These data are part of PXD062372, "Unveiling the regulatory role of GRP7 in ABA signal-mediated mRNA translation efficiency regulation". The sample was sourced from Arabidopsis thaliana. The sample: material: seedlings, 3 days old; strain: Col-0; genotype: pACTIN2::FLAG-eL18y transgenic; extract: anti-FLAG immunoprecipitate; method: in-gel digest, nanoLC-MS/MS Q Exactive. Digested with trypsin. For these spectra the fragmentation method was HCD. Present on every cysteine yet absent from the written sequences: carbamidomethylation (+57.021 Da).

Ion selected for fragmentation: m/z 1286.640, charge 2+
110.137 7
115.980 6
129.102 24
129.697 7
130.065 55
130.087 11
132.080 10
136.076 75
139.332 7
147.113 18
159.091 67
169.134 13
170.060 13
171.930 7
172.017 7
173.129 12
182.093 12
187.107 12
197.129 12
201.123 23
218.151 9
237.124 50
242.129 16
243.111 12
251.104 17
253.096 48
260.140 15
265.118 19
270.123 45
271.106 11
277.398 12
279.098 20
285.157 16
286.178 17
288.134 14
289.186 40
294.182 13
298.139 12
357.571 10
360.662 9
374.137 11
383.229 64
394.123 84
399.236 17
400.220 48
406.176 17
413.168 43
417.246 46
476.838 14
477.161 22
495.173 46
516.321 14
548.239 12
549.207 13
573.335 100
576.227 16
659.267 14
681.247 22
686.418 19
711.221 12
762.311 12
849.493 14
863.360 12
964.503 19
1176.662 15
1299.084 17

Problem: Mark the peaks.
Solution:
129.10: y1-18
130.09: y1-17
136.08: Y immonium
147.11: y1
159.09: W immonium
201.12: y2-17
218.15: y2
237.12: int(TY-28)
251.10: int(YD-28)
260.14: a2
265.12: int(TY)
270.12: b2-18
279.10: int(YD)
285.16: int(GVQ)
288.13: b2
289.19: y3
394.12: int(YDD)
399.24: y4-18
400.22: y4-17
417.25: y4
495.17: int(TYDD)
573.34: y6
681.25: b5
686.42: y7
762.31: b6-18
863.36: b7-18
964.50: y9
1176.66: y11

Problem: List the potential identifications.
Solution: WTYDDVTVTDISLVDYIGVQAAK
Certainty: 0.99

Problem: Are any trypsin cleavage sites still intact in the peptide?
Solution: Zero.

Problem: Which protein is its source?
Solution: Small ribosomal subunit protein uS7y (RPS5B, P51427), residues 25 to 47.